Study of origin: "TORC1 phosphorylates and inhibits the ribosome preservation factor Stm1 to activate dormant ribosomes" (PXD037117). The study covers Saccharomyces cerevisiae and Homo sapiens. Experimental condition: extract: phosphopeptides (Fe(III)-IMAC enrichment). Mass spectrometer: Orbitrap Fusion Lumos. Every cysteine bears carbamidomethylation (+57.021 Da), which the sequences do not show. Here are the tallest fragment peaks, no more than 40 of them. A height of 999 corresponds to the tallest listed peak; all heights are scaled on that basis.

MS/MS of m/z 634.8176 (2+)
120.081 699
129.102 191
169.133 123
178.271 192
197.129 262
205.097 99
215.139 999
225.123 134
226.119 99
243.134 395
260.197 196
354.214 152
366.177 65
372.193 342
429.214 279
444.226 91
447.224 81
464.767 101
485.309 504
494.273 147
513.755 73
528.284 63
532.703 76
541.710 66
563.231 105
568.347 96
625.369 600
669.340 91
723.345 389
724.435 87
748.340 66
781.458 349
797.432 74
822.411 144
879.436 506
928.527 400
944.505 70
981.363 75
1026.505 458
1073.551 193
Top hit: ELFGVGT(+79.97)PQKL, very strong
Mods: phosphorylation on T7
Molecular formula: C55H90N13O19P
Calculated mass: 1267.6214 Da
Precursor error: -0.6 ppm
Share of listed intensity explained: 79%
Bonds covered: 6 of 10
Measured neutral mass: 1267.621 Da
Order not shown by the fragments: E1-L2, G6-T7, P8-Q9, K10-L11
Matched peaks:
120.081 699 F immonium
129.102 191 n/a
169.133 123 n/a
178.271 192 n/a
197.129 262 n/a
205.097 99 FG internal
215.139 999 a2
225.123 134 b2-H2O
226.119 99 PQ internal
243.134 395 b2
260.197 196 y2
354.214 152 PQK internal
366.177 65 n/a
372.193 342 b3-H2O
429.214 279 b4-H2O
444.226 91 n/a
447.224 81 b4
464.767 101 y9-H3PO4++
485.309 504 y4
494.273 147 n/a
513.755 73 y9++
528.284 63 b5-H2O
532.703 76 n/a
541.710 66 n/a
563.231 105 n/a
568.347 96 y5-H3PO4
625.369 600 y6-H3PO4
669.340 91 n/a
723.345 389 y6
724.435 87 y7-H3PO4
748.340 66 n/a
781.458 349 y8-H3PO4
797.432 74 n/a
822.411 144 y7
879.436 506 y8
928.527 400 y9-H3PO4
944.505 70 n/a
981.363 75 n/a
1026.505 458 y9
1073.551 193 n/a